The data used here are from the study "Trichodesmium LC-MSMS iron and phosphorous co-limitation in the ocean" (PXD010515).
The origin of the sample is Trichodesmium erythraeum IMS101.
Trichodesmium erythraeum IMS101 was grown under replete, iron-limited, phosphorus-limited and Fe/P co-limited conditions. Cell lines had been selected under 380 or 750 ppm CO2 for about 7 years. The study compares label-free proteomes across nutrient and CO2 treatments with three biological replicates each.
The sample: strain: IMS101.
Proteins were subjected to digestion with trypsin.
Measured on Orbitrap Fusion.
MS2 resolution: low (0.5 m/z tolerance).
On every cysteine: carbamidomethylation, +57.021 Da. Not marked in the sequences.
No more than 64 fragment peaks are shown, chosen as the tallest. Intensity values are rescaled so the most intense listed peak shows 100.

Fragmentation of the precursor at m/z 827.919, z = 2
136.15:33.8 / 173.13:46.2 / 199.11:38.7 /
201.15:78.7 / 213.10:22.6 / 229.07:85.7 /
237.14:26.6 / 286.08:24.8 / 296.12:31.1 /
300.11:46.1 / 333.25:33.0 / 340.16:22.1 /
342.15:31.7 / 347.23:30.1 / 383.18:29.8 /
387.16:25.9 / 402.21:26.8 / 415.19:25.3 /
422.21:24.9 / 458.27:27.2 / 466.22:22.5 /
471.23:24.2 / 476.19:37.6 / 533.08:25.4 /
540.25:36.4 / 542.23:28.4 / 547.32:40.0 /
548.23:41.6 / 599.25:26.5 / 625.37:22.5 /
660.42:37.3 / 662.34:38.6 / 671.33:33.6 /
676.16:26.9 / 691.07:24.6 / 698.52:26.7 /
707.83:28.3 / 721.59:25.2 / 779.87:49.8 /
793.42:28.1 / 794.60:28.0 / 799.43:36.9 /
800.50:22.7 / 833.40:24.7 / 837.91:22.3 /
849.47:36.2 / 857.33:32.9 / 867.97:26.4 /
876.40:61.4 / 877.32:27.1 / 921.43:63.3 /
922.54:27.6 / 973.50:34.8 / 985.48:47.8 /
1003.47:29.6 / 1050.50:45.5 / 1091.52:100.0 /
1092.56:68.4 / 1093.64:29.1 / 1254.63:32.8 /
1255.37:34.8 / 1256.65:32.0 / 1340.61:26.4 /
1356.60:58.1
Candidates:
1. DLATYTNSEITITGR: secure
Elemental formula: C70H115N19O27
Monoisotopic mass: 1653.8210 Da
Matched intensity: 30%
Bonds covered: 8 of 14
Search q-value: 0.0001
Organism: Trichodesmium erythraeum
Neutral mass: 1653.823 Da
Residues the ladder does not order: D1-L2, T6-N7, S8-E9, T11-I12, T13-R15
What each peak is:
immonium Y 136.15
a2 201.15
b2 229.07
b3 300.11
y3 333.25
b4-H2O 383.18
y5 547.32
y6 660.42
y8 876.40
y8 M+1 877.32
y10 1091.52
y10 M+1 1092.56
y11 1254.63